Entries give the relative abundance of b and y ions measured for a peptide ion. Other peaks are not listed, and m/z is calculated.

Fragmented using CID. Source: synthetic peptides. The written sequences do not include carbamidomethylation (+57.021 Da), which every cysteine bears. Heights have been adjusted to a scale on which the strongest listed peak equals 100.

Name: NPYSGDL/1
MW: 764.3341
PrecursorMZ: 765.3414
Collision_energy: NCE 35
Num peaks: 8
304.150 3 y3
375.166 37 b3
391.182 7 y4
462.198 29 b4
519.220 12 b5
554.246 35 y5
634.247 100 b6
651.298 73 y6

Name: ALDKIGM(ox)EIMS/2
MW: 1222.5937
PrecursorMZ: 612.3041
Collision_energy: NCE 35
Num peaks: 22
185.128 2 b2
237.090 13 y2
300.155 2 b3
350.174 2 y3
428.250 7 b4
437.721 4 b8^2
462.730 2 y8^2
479.217 4 y4
494.263 42 b9^2
520.244 3 y9^2
541.334 9 b5
559.783 100 b10^2
576.786 4 y10^2
598.356 5 b6
626.252 2 y5
683.274 5 y6
745.391 5 b7
796.358 5 y7
874.434 9 b8
924.453 1 y8
987.518 56 b9
1039.480 5 y9

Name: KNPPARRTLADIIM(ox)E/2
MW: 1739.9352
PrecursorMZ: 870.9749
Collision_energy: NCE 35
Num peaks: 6
610.847 100 b11^2
667.389 3 b12^2
723.931 6 b13^2
749.906 10 y13^2
797.448 13 b14^2
806.927 10 y14^2

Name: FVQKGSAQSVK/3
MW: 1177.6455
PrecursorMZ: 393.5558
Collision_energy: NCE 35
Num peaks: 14
147.113 1 y1
247.144 18 b2
324.179 1 b6^2
333.213 4 y3
338.685 1 y7^2
359.698 1 b7^2
375.203 13 b3
402.732 4 y8^2
461.272 4 y4
466.762 100 y9^2
516.296 23 y10^2
516.777 16 b10^2
532.309 5 y5
676.362 4 y7

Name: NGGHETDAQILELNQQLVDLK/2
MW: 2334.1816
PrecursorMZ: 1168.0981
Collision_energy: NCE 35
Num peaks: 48
366.152 4 b4
375.224 9 y3
474.292 7 y4
495.195 11 b5
568.770 2 b11^2
587.376 9 y5
596.242 7 b6
633.291 2 b12^2
711.269 27 b7
713.419 2 y12^2
715.435 7 y6
746.855 5 b14^2
777.448 1 y13^2
782.306 17 b8
810.884 3 b15^2
812.967 1 y14^2
843.493 11 y7
870.481 2 y15^2
874.914 6 b16^2
910.365 42 b9
921.004 3 y16^2
931.456 10 b17^2
957.536 52 y8
980.990 8 b18^2
985.526 2 y17^2
1023.449 63 b10
1038.503 33 b19^2
1054.055 24 y18^2
1070.620 54 y9
1082.566 17 y19^2
1095.045 9 b20^2
1111.077 21 y20^2
1136.533 100 b11
1199.663 58 y10
1265.576 50 b12
1312.747 68 y11
1378.660 44 b13
1425.831 36 y12
1492.703 11 b14
1553.890 20 y13
1620.761 10 b15
1624.927 37 y14
1739.954 12 y15
1748.820 9 b16
1841.001 15 y16
1861.904 7 b17
1960.972 17 b18
1970.044 7 y17

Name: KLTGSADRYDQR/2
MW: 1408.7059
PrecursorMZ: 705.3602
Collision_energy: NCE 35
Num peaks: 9
303.178 49 y2
581.268 4 y4
584.771 1 y10^2
641.313 2 y11^2
673.352 15 b7
737.369 9 y5
829.453 1 b8
1107.543 100 b10
1235.601 2 b11

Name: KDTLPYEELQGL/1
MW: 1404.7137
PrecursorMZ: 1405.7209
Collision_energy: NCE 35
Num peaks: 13
458.261 2 b4
559.309 1 y5
688.351 2 y6
718.377 6 b6
847.420 23 b7
948.467 77 y8
976.462 31 b8
1061.551 17 y9
1089.546 58 b9
1162.599 5 y10
1217.605 100 b10
1274.626 31 b11
1277.626 2 y11

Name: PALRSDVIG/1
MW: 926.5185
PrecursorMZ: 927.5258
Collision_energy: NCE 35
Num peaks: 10
282.181 1 b3
438.282 10 b4
490.251 1 y5
525.314 4 b5
640.341 100 b6
646.352 2 y6
739.410 27 b7
759.436 3 y7
830.473 2 y8
852.494 25 b8

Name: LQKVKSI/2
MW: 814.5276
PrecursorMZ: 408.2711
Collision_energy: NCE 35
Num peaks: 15
132.102 5 y1
219.134 17 y2
242.150 46 b2
287.700 3 y5^2
299.208 5 b5^2
342.724 41 b6^2
347.229 11 y3
351.729 56 y6^2
370.245 12 b3
446.297 22 y4
469.313 17 b4
574.392 100 y5
597.408 22 b5
684.440 10 b6
702.451 22 y6

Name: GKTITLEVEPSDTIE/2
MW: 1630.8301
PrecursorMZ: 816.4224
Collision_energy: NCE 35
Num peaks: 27
261.145 2 y2
362.192 1 y3
400.255 3 b4
486.274 2 b9^2
501.303 6 b5
564.251 2 y5
578.316 2 b11^2
614.387 27 b6
635.830 2 b12^2
661.304 97 y6
686.354 12 b13^2
742.896 32 b14^2
743.430 45 b7
787.912 1 y14^2
790.346 42 y7
842.498 60 b8
889.415 12 y8
971.541 100 b9
1018.458 24 y9
1068.594 3 b10
1131.542 9 y10
1155.626 4 b11
1232.589 5 y11
1270.652 8 b12
1345.673 1 y12
1371.700 11 b13
1484.784 2 b14

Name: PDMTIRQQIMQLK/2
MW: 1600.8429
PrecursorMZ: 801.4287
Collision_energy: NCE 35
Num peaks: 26
260.197 4 y2
344.127 2 b3
388.255 2 y3
445.175 2 b4
485.742 5 b8^2
519.296 8 y4
542.284 9 b9^2
558.259 2 b5
607.805 7 b10^2
629.869 1 y10^2
632.380 5 y5
671.834 22 b11^2
695.389 100 y11^2
714.360 14 b6
728.376 12 b12^2
752.902 6 y12^2
760.439 4 y6
842.419 3 b7
888.497 4 y7
970.477 7 b8
1044.598 4 y8
1083.562 15 b9
1157.682 1 y9
1214.602 15 b10
1342.661 12 b11
1455.745 6 b12

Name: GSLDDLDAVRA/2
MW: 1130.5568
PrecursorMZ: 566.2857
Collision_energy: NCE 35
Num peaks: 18
246.156 73 y2
258.145 2 b3
345.224 22 y3
373.172 16 b4
416.262 29 y4
488.199 18 b5
494.259 44 y9^2
521.762 100 b10^2
531.289 77 y5
537.775 44 y10^2
601.283 30 b6
644.373 29 y6
716.310 18 b7
759.400 32 y7
787.347 15 b8
874.427 51 y8
886.415 77 b9
987.511 4 y9

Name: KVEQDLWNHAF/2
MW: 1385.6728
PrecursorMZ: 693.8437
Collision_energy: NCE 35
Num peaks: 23
228.171 1 b2
357.213 4 b3
374.182 6 y3
450.235 1 b7^2
451.711 1 y7^2
485.272 1 b4
488.225 7 y4
507.256 2 b8^2
575.786 44 b9^2
580.262 2 y9^2
600.299 11 b5
611.304 100 b10^2
629.796 22 y10^2
674.305 9 y5
713.383 7 b6
787.389 12 y6
899.462 11 b7
902.416 6 y7
1013.505 23 b8
1030.474 5 y8
1150.564 3 b9
1159.517 12 y9
1258.585 8 y10

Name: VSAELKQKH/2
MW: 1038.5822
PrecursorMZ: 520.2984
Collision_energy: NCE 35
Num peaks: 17
156.077 27 y1
187.108 2 b2
284.172 2 y2
387.187 5 b4
391.730 3 y6^2
412.230 5 y3
427.248 17 y7^2
442.764 5 b8^2
470.764 23 y8^2
500.271 11 b5
540.325 9 y4
628.366 10 b6
653.409 13 y5
756.425 20 b7
782.452 4 y6
853.489 5 y7
884.520 100 b8